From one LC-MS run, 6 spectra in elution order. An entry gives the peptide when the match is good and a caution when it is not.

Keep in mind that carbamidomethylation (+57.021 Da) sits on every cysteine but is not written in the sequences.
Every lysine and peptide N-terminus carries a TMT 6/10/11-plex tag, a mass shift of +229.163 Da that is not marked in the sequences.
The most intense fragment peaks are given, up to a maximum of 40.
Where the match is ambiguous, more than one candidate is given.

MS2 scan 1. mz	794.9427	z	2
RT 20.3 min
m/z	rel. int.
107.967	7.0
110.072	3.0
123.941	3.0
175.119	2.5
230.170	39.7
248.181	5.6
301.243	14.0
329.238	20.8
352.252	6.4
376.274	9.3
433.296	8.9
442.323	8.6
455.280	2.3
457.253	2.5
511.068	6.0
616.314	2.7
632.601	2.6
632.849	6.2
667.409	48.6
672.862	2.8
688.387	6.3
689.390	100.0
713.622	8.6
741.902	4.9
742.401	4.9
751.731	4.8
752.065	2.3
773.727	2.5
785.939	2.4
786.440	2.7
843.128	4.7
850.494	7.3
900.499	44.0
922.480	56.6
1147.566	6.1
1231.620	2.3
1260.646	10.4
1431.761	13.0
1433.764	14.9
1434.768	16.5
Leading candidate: VLGSQADPHGK + a sodium ion in place of a proton (+21.982 Da) (site open)
Confidence: good, 90%
Interpreted peaks:
imm(H)	110.072
intact tag	230.170
a1	301.243
b1	329.238
y1	376.274
y2	433.296
b2	442.323
y4	667.409
precursor-H2O++	785.939
precursor-H2O++ isotope	786.440
b7	922.480
y9	1147.566
y10	1260.646

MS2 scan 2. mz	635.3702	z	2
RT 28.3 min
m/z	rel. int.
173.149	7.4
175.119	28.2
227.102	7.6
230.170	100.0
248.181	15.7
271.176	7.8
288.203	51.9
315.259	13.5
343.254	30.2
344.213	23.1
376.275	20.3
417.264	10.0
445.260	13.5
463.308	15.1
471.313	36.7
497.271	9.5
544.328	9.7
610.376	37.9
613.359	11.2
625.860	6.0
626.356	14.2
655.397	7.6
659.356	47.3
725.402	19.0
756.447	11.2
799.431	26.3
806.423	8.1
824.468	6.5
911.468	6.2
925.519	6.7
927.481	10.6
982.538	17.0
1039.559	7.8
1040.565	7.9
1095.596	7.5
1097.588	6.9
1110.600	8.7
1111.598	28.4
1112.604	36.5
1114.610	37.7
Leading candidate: NTVDFSK isolated at M+1
Confidence: firm, 99%
Bonds covered: 6 of 6
Stretches of unproven order: none
Interpreted peaks:
intact tag	230.170
b1	344.213
y1	376.275
a2	417.264
b2	445.260
y2	463.308
b3	544.328
y3	610.376
precursor-H2O++	625.860
precursor-NH3++	626.356
b4	659.356
y4	725.402
b5	806.423
y5	824.468
y6	925.519

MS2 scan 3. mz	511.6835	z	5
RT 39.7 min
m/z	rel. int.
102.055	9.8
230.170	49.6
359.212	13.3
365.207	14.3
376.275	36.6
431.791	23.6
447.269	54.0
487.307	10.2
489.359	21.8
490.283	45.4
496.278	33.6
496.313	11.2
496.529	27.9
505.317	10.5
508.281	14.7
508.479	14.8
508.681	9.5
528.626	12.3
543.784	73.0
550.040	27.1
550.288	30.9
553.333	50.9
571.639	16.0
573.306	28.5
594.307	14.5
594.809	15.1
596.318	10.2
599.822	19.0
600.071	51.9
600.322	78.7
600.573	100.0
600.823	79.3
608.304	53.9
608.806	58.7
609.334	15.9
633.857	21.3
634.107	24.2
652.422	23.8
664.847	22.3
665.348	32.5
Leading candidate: unidentified

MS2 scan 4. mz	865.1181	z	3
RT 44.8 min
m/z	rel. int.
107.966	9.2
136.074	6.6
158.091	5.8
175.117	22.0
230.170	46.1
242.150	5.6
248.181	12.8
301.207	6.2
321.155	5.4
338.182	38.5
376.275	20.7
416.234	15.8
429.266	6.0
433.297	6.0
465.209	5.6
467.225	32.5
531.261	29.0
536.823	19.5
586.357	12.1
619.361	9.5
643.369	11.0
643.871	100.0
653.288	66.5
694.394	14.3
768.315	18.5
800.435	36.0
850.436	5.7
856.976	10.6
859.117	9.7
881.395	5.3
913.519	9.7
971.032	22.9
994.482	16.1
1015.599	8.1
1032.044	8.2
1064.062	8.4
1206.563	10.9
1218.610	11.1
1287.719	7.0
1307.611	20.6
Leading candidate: ADDLAKVDTPDILN[Deamidated]ADEYR
Confidence: firm, 99%
Error: -0.0 ppm
Bonds covered: 14 of 18
Stretches of unproven order: L4-K6, P10-D11, A15-D16
Interpreted peaks:
imm(Y)	136.074
y1-NH3	158.091
y1	175.117
intact tag	230.170
b1	301.207
y2-NH3	321.155
y2	338.182
b2	416.234
y3	467.225
b3	531.261
b6++	536.823
b7++	586.357
b8++	643.871
y5	653.288
b9++	694.394
y6	768.315
b11++	800.435
b12++	856.976
precursor-H2O+++	859.117
y7	881.395
b13++	913.519
b14++	971.032
y8	994.482
y16++	1032.044
b16++	1064.062
y10	1206.563
y11	1307.611

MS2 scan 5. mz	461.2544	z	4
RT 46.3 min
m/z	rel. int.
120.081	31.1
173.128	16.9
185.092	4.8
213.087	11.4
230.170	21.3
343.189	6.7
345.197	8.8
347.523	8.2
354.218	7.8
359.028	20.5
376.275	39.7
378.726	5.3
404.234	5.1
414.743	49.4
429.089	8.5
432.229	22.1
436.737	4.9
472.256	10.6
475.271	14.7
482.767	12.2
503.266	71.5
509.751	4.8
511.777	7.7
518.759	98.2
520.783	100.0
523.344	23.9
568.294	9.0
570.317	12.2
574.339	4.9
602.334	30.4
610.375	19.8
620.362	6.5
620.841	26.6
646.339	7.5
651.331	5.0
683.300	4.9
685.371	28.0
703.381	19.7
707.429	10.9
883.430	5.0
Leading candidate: DSAVTVPDVPSFK and a sodium ion in place of a proton (+21.982 Da), position not fixed by the fragments
Confidence: good, 90%
Interpreted peaks:
imm(F)	120.081
int PS	185.092
intact tag	230.170
b1	345.197
y4++	354.218
y1	376.275
a2	404.234
b2	432.229
y6++	472.256
a3	475.271
b3	503.266
y7-H2O++	511.777
y7++	520.783
y2	523.344
y8++	570.317
a4	574.339
b4	602.334
y3	610.375
y9++	620.841
b5-H2O	685.371
b5	703.381
y4	707.429

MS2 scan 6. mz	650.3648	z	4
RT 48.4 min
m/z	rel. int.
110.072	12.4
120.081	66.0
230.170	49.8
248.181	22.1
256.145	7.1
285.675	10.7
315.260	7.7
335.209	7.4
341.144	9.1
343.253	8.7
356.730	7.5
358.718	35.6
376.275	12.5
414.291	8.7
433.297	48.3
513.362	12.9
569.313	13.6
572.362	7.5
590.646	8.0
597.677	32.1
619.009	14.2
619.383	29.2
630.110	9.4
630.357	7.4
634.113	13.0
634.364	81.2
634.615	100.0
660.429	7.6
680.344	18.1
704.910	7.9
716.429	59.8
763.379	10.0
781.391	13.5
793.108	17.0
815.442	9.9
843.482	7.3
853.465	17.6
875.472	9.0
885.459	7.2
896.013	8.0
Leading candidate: IAVFNEM[Oxidation]KPENIPWGK with a sodium ion in place of a proton (+21.982 Da) (unlocalised)
Confidence: good, 90%
Interpreted peaks:
imm(F)	120.081
intact tag	230.170
a1	315.260
b1	343.253
y4++	358.718
y1	376.275
b2	414.291
y2	433.297
b3	513.362
y3	619.383
precursor-CH4SO++++	634.364
precursor-CH4SO++++ isotope	634.615
b4	660.429
y4	716.429
b11++	885.459

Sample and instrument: Species: Eriocheir sinensis. Androgenic glands ground in liquid nitrogen, sonicated in lysis buffer, proteins digested; peptides likely fractionated and analysed by LC-MS/MS on a Q Exactive HF. Sample conditions: material: androgenic gland. The proteins underwent trypsin digestion. Acquisition details: instrument Q Exactive HF, fragmentation HCD.